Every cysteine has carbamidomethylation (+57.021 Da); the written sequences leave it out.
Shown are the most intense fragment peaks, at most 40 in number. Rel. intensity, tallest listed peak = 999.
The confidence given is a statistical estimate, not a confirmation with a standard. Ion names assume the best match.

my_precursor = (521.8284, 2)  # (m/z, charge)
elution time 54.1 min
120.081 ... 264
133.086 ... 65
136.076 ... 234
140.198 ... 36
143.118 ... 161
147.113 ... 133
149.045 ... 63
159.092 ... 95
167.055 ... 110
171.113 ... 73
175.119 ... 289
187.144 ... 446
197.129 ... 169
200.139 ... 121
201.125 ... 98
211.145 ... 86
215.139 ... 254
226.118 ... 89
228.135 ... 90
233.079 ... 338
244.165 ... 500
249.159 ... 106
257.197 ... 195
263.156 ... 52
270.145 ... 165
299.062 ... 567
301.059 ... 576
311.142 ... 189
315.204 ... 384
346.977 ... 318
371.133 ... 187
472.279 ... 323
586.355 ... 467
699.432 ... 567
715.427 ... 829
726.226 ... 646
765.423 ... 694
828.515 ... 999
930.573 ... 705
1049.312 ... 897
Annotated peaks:
ion	m/z
y1	147.113
y2	244.165
y3	315.204
y7	715.427
y8	828.515
b2	215.139
b2-H2O	197.129
a2	187.144
Likeliest peptide: ITLSSLIAPK, 99%
Molecular formula: C48H87N11O14
Theoretical neutral mass: 1041.6434 Da
Bonds covered: 5 of 9
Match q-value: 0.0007

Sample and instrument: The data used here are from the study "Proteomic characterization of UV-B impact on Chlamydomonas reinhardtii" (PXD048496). The sample was taken from Chlamydomonas reinhardtii. The sample: material: cells, membrane-enriched pellet; treatment: control (UV-B blocked); time: 16 h; medium: High Salt Medium. Proteins were subjected to digestion with trypsin. Data acquired on Q Exactive HF.